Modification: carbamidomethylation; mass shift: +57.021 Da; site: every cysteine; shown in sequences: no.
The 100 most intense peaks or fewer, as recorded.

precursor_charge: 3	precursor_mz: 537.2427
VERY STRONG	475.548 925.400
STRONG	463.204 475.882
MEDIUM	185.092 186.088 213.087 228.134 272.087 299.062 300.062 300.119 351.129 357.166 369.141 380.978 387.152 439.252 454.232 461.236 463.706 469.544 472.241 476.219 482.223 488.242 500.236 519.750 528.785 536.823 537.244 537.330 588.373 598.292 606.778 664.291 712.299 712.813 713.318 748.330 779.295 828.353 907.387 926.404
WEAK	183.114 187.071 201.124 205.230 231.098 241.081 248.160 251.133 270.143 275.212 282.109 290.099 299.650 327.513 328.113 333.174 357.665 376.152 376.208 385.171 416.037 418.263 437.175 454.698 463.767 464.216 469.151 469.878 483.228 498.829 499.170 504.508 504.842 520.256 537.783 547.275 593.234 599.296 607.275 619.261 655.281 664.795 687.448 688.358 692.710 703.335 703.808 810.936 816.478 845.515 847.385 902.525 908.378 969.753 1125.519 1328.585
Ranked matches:
  GGAPDSSIPDDHQGEK, 99%
Calculated mass: 1608.7016 Da; Bond coverage: 12 of 15; Species: Homo sapiens; Neutral mass: 1608.706 Da
Marked peaks: 183.114 [int SI-H2O], 185.092 [int PD-CO], 186.088 [b3], 187.071 [int GE], 201.124 [int SI], 213.087 [int PD], 272.087 [int DSS-H2O], 282.109 [int PDS-H2O], 290.099 [int DSS], 299.650 [y5++], 300.119 [int PDS], 328.113 [int PDD], 333.174 [y3], 357.166 [y6++], 357.665 [y6++ M+1], 387.152 [int PDSS], 454.698 [y8-NH3++], 461.236 [y4], 463.204 [y8++], 463.706 [y8++ M+1], 475.548 [y13+++], 475.882 [y13+++ M+1], 476.219 [y13+++ M+2], 500.236 [int PDSSI], 519.750 [y9++], 520.256 [y9++ M+1], 537.244 [precursor+++], 593.234 [int PDDHQ], 598.292 [y5], 599.296 [y5 M+1], 606.778 [y11++], 607.275 [y11++ M+1], 655.281 [y12-H2O++], 664.291 [y12++], 664.795 [y12++ M+1], 703.808 [y13-H2O++], 712.813 [y13++], 713.318 [y13++ M+1], 748.330 [y14++], 828.353 [y7], 907.387 [y8-H2O], 908.378 [y8-NH3], 925.400 [y8], 926.404 [y8 M+1], 1125.519 [y10]

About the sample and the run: Sample origin: Homo sapiens. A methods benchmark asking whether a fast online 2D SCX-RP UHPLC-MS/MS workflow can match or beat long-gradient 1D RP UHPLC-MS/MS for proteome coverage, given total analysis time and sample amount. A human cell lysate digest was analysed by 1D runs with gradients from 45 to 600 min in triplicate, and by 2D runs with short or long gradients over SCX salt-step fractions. Conditions of this sample: run type: fraction series; material: cell lysate tryptic digest; method: 2D SCX-RP UHPLC-MS/MS, short gradients; fraction: SCX 20 mM salt step. Fragmentation by HCD.